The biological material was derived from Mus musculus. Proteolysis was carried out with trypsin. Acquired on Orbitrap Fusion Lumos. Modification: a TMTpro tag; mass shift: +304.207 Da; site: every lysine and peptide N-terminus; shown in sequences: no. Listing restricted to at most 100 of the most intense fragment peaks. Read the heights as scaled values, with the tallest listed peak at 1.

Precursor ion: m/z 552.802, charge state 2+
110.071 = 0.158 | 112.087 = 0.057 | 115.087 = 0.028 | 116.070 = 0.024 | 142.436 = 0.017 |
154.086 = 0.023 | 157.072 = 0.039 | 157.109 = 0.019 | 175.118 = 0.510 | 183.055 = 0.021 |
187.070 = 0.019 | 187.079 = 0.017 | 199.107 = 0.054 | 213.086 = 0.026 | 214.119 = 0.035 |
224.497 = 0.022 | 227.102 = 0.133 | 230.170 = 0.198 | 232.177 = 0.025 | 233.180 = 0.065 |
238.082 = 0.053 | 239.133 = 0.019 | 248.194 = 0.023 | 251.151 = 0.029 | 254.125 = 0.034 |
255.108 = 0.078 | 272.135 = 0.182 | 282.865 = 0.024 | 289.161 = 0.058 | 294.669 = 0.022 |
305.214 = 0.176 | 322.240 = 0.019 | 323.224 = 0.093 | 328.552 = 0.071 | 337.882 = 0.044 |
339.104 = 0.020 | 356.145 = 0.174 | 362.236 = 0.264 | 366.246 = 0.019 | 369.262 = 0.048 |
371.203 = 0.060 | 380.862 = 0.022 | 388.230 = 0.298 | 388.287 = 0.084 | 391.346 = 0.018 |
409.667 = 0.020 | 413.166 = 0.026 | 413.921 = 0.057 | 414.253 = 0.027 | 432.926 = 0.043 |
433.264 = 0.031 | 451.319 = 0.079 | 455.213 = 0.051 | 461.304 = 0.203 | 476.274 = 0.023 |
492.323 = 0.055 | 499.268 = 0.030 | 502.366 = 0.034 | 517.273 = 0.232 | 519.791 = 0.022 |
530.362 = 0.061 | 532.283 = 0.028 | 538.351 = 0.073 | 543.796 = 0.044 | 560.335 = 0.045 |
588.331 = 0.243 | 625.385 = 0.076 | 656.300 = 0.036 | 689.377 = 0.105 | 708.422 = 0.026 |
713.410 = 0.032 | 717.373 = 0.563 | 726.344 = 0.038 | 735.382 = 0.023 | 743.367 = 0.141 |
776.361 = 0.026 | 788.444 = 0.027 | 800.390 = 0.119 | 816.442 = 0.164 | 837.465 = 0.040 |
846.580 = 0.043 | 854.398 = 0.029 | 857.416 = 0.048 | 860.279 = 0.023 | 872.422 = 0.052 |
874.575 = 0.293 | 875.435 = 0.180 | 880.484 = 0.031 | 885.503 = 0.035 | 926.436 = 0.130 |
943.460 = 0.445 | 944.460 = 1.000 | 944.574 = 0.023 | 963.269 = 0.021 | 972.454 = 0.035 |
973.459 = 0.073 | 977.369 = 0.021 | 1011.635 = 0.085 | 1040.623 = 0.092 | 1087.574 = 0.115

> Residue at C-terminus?
R, arginine.

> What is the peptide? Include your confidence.
GPEEVNR (0.95)

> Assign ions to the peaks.
112.09 is immonium R-NH3, 157.11 is y1-H2O, 175.12 is y1, 272.14 is y2-NH3, 289.16 is y2, 305.21 is cleaved tag, 356.15 is int PEE, 362.24 is b1, 371.20 is y3-NH3, 388.23 is y3, 455.21 is int PEEV, 517.27 is y4, 543.80 is precursor-H2O 2+, 560.34 is a3, 588.33 is b3, 689.38 is a4, 717.37 is b4, 726.34 is y6-NH3, 743.37 is y6, 788.44 is a5, 816.44 is b5

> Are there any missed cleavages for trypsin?
Zero missed sites.